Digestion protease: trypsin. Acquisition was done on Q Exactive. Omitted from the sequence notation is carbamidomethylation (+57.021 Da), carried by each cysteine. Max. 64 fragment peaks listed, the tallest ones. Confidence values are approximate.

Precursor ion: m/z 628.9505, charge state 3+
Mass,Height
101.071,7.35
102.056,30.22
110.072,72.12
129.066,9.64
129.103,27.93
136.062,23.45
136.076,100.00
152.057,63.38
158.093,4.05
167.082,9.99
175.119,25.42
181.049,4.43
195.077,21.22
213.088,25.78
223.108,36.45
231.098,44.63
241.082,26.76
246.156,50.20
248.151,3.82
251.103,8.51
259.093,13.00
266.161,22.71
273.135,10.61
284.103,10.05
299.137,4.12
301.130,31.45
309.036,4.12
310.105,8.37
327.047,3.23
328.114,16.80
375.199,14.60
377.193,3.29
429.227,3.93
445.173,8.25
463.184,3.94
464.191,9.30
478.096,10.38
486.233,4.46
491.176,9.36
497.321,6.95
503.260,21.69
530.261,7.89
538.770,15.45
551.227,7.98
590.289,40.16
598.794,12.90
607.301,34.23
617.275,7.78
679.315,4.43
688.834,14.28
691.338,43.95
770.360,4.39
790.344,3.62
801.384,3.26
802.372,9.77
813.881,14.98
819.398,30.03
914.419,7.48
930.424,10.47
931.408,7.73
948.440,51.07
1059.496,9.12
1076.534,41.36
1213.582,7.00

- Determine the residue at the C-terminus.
  That is arginine (R).

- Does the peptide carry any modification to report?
  No.

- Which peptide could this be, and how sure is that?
  EESYYHKEQTSQEAR
Confidence in the match: very strong

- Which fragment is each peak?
  imm. Q 101.071; a1 102.056; imm. H 110.072; imm. Y 136.076; y1-NH3 158.093; y1 175.119; int(SY-CO) 223.108; a2 231.098; b2-H2O 241.082; y2 246.156; int(SY) 251.103; b2 259.093; int(HK) 266.161; int(YH-CO) 273.135; int(YH) 301.130; b3-H2O 328.114; y3 375.199; int(YHK) 429.227; int(YYH) 464.191; y4-NH3 486.233; b4-H2O 491.176; y4 503.260; y9-NH3^2 530.261; y9^2 538.770; int(SYYH) 551.227; y5 590.289; y10^2 607.301; y11^2 688.834; y6 691.338; y12^2 770.360; y7-H2O 801.384; y7-NH3 802.372; y13^2 813.881; y7 819.398; y8-H2O 930.424; y8-NH3 931.408; y8 948.440; y9 1076.534

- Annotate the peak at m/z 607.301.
  Peak at m/z 607.301, assigned y10^2: the last 10 residues (HKEQTSQEAR), charge 2+.

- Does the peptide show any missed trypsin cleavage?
  Yes: after K7 (1 in all).

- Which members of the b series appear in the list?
  b2.

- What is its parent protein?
  Tubulin-specific chaperone A (NCU03306, Q7SEN8), residues 20 to 34.